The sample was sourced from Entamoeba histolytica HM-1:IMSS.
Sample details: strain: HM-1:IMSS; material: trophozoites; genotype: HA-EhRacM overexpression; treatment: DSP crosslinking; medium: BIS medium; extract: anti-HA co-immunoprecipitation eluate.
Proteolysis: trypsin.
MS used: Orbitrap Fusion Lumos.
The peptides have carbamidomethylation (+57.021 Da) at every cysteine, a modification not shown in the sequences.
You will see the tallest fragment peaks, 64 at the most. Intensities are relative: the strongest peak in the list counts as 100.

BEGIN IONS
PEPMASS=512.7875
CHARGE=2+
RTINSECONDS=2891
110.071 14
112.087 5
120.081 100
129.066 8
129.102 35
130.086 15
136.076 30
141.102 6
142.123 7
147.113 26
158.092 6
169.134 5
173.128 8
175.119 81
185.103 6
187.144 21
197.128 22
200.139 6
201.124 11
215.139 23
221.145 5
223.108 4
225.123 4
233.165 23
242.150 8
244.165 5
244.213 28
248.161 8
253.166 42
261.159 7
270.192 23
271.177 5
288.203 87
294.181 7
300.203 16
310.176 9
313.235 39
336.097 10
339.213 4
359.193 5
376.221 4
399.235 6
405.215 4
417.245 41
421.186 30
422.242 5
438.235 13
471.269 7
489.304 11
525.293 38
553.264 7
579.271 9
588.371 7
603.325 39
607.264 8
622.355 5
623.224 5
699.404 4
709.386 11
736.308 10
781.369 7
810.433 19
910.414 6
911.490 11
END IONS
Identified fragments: 147.11 is y1 +K; 294.18 is y2 +F; 422.24 is y3 +Q; 622.36 is y5 +SI; 709.39 is y6 +S; 810.43 is y7 +T; 911.49 is y8 +T; 215.14 is b2 +LT; 129.10 is y1-H2O; 130.09 is y1-NH3; 405.22 is y3-NH3; 197.13 is b2-H2O; 187.14 is a2; 120.08 is immonium F
Hits:
* LTTSSIQFK - 99%
Modified residues: none; Share of listed intensity explained: 28%; Bond coverage: 7 of 8; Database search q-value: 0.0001; Measured neutral mass: 1023.560 Da